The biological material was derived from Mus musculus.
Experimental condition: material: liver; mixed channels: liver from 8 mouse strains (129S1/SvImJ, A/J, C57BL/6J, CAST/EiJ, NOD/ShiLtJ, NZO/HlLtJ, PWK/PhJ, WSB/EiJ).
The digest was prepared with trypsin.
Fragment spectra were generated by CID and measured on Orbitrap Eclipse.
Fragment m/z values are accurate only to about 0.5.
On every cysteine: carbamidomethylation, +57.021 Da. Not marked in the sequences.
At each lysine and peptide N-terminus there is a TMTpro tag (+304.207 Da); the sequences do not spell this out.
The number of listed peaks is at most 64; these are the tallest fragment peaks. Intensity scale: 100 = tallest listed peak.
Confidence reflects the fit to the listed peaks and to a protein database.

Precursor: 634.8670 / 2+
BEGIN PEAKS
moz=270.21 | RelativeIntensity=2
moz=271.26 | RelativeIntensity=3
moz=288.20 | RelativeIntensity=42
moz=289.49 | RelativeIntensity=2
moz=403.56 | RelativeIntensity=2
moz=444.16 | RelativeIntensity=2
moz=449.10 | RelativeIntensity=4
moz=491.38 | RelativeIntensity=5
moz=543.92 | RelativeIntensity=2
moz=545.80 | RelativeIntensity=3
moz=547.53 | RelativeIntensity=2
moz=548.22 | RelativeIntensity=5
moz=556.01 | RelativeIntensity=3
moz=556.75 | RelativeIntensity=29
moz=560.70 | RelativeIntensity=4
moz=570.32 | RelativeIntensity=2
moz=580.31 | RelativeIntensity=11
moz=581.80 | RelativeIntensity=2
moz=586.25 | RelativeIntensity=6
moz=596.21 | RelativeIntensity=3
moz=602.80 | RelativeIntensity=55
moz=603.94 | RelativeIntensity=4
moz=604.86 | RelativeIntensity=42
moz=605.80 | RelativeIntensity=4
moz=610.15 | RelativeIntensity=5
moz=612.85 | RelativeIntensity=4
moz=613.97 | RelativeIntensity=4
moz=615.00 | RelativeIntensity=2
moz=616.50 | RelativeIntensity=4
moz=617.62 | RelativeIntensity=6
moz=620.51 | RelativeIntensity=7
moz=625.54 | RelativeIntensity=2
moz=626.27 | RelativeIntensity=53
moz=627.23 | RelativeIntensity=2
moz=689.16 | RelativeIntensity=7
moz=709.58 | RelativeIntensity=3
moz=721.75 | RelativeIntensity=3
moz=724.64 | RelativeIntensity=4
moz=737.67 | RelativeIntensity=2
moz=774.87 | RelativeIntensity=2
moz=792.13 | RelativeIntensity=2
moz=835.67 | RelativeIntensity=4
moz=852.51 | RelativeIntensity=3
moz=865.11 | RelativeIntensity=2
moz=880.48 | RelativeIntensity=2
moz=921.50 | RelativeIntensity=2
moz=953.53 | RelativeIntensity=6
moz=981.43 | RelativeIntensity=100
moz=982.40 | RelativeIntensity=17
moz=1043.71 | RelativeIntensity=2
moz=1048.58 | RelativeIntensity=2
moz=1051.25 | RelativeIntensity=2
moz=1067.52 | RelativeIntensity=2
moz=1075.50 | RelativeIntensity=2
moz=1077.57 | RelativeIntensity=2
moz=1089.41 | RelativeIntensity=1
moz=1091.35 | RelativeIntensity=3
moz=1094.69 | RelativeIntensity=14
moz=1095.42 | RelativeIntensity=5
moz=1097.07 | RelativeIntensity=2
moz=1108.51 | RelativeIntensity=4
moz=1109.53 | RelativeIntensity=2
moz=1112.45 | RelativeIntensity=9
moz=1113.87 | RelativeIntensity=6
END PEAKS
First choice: VREYELR
Certainty: 0.95
Formula: C50[13C]7H94N14[15N]2O16
Calculated mass: 1267.7209 Da
Share of listed intensity explained: 46%
Bonds covered: 4 of 6
Residues the ladder does not order: V1-E3
Assignments: y2-NH3 271.26; y2 288.20; y4 580.31; p-H2O++ 626.27; b4 852.51; a5 953.53; b5 981.43; b5 iso1 982.40; b6 1094.69